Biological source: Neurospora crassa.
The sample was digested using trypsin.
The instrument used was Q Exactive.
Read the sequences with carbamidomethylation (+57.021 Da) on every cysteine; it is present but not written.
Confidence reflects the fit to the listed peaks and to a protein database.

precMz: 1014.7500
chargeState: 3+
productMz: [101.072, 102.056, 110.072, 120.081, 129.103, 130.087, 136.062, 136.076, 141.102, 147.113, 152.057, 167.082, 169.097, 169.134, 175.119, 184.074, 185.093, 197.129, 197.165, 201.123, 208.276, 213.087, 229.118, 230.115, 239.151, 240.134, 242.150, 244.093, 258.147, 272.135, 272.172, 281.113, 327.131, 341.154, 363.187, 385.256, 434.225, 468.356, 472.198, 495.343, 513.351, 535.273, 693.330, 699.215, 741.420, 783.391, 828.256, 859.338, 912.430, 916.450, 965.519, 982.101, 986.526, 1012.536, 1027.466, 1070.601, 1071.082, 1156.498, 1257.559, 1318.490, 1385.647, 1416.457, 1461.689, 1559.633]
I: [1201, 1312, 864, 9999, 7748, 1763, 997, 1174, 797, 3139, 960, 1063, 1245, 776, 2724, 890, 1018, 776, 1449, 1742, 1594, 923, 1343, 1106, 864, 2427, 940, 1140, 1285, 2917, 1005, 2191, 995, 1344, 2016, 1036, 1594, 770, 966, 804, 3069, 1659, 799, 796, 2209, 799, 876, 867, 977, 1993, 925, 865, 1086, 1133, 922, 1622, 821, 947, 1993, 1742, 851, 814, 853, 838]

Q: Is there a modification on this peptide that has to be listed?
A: Yes. What should be reported: phosphorylation on S3.

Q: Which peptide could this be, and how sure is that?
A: RDS[+79.9663]MEEENETDLQKTEDETFTASEK (confidence 99%)

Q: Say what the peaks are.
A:
F immonium 120.08
y1-H2O 129.10
y1 147.11
b2 272.14
y3 363.19
y11 1257.56
y1-NH3 130.09
internal DL-CO 201.12
b11-H3PO4 1318.49
y5 535.27
y4 434.23
b3-H3PO4 341.15
internal DL 229.12
E immonium 102.06
y2-H2O 258.15
Q immonium 101.07
internal EN 244.09
y8 912.43
b4-H3PO4 472.20
y10 1156.50
internal LQ 242.15
y9 1027.47
b6 828.26
b7-H3PO4 859.34
parent-H3PO4+++ 982.10
y12 1385.65
b13-H3PO4 1559.63
b11 1416.46
y12++ 693.33
y7 783.39
b5 699.22

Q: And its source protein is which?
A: Uncharacterized protein (NCU01910, Q7SH96), residues 1631 to 1655.

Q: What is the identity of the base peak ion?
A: For m/z 120.081, the assignment is F immonium: the immonium ion of phenylalanine.

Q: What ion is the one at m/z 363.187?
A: The signal at m/z 363.187 is annotated y3: the last 3 residues (SEK), charge 1+.